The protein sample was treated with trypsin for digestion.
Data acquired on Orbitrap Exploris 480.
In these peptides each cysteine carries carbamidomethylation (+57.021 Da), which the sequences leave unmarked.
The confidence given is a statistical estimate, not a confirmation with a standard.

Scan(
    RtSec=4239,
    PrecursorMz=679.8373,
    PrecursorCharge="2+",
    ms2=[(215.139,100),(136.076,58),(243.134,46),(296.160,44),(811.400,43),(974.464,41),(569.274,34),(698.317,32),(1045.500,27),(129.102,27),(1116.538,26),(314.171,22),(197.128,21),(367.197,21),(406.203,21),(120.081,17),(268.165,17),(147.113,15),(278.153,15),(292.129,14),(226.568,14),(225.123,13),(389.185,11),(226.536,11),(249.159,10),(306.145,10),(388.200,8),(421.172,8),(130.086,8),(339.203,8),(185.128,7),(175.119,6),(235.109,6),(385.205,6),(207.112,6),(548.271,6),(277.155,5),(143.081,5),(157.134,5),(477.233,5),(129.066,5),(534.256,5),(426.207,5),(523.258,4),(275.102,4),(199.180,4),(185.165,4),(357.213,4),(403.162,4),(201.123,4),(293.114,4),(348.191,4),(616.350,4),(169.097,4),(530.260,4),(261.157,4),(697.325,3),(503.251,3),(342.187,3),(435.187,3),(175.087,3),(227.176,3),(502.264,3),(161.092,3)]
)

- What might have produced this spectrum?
  ELAAYLEYQMK [almost certain, 99%]

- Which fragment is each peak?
  * 147.113 = y1
* 278.153 = y2
* 569.274 = y4
* 698.317 = y5
* 811.400 = y6
* 406.203 = y6++
* 974.464 = y7
* 1045.500 = y8
* 523.258 = y8++
* 1116.538 = y9
* 243.134 = b2
* 314.171 = b3
* 385.205 = b4
* 548.271 = b5
* 129.102 = y1-H2O
* 130.086 = y1-NH3
* 388.200 = y3-H2O
* 389.185 = y3-NH3
* 225.123 = b2-H2O
* 296.160 = b3-H2O
* 367.197 = b4-H2O
* 530.260 = b5-H2O
* 215.139 = a2
* 357.213 = a4
* 143.081 = int(AA)
* 157.134 = int(LA-CO)
* 185.128 = int(LA)
* 207.112 = int(AY-CO)
* 235.109 = int(AY)
* 249.159 = int(YL-CO)
* 275.102 = int(EY-H2O)
* 277.155 = int(YL)
* 292.129 = int(YQ)
* 293.114 = int(EY)
* 306.145 = int(AAY)
* 348.191 = int(AYL)
* 403.162 = int(EYQ-H2O)
* 421.172 = int(EYQ)
* 477.233 = int(AYLE)
* 534.256 = int(LEYQ)
* 136.076 = immonium Y

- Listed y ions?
  y1, y2, y4, y5, y6, y7, y8 and y9.